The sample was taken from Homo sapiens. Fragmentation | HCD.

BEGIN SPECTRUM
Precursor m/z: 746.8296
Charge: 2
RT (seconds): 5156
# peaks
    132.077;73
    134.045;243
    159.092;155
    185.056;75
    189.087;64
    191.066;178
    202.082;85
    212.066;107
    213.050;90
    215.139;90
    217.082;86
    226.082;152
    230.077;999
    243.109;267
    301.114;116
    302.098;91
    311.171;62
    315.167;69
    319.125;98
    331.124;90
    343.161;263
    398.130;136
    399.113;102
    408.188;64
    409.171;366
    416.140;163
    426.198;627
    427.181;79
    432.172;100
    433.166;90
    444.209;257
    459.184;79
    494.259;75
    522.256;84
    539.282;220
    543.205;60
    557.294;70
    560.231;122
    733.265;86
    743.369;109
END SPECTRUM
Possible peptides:
#1 DNLTLWTSENQGD: 0.99
Mods: none | Formula: C62H93N17O26 | Cleavages seen: 9 of 12 | Protein: 14-3-3 protein beta/alpha (YWHAB, P31946)
Assignments: 134.05 is y1; 191.07 is y2; 319.13 is y3; 433.17 is y4; 230.08 is b2; 343.16 is b3; 444.21 is b4; 557.29 is b5; 743.37 is b6; 301.11 is y3-18; 302.10 is y3-17; 416.14 is y4-17; 733.27 is y7-17; 212.07 is b2-18; 213.05 is b2-17; 426.20 is b4-18; 427.18 is b4-17; 539.28 is b5-18; 202.08 is a2; 315.17 is a3; 189.09 is int TS; 215.14 is int LT; 217.08 is int SE; 243.11 is int NQ; 331.12 is int SEN; 432.17 is int TSEN; 459.18 is int SENQ; 159.09 is imm. W